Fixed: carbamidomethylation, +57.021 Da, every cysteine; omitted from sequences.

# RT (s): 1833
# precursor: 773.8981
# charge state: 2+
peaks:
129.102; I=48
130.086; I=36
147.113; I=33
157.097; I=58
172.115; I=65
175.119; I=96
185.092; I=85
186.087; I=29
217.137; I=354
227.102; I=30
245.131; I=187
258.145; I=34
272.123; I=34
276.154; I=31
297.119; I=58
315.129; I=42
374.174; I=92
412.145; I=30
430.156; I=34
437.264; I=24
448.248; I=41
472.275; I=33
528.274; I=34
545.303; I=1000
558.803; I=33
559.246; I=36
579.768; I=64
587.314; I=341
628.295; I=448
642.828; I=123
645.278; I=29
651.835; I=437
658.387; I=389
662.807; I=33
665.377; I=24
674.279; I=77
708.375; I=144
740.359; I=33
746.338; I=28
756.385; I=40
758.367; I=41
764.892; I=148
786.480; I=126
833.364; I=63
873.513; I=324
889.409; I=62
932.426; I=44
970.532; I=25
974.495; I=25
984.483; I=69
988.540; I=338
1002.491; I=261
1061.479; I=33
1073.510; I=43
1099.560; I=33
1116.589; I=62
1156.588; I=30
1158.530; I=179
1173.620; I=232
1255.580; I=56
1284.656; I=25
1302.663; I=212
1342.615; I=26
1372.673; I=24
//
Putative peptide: MLEGQDSKLPSSVR [high, 99%]
Modifications: none
Elemental formula: C64H111N19O23S
Calculated monoisotopic mass: 1545.7821 Da
Cleavages seen: 11 of 13
Protein: WD repeat-containing protein 37 (WDR37, Q9Y2I8)
Position in protein: 42-55
Measured neutral mass: 1545.782 Da
Order not fixed by the main ion series: S11-V13
Annotated peaks: 545.303 is y5 | 651.835 is y12^2 | 658.387 is y6 | 217.137 is a2 | 587.314 is y11^2 | 988.540 is y9 | 873.513 is y8 | 1002.491 is b9 | 1173.620 is y11 | 1302.663 is y12 | 245.131 is b2 | 764.892 is prec-H2O^2 | 708.375 is y13^2 | 786.480 is y7 | 642.828 is y12-H2O^2 | 175.119 is y1 | 374.174 is b3 | 185.092 is int PS | 674.279 is b6 | 984.483 is b9-H2O | 1116.589 is y10 | 889.409 is b8 | 157.097 is int PS-CO | 297.119 is int EGQ-H2O | 315.129 is int EGQ | 448.248 is y4 | 272.123 is int PSS | 430.156 is int EGQD | 528.274 is y5-NH3 | 558.803 is y10^2 | 1156.588 is y11-NH3 | 186.087 is int GQ | 974.495 is a9 | 1284.656 is y12-H2O | 970.532 is y9-H2O | 1372.673 is b13 | 437.264 is y8^2

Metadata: The sample comes from Homo sapiens. Acquired with HCD fragmentation.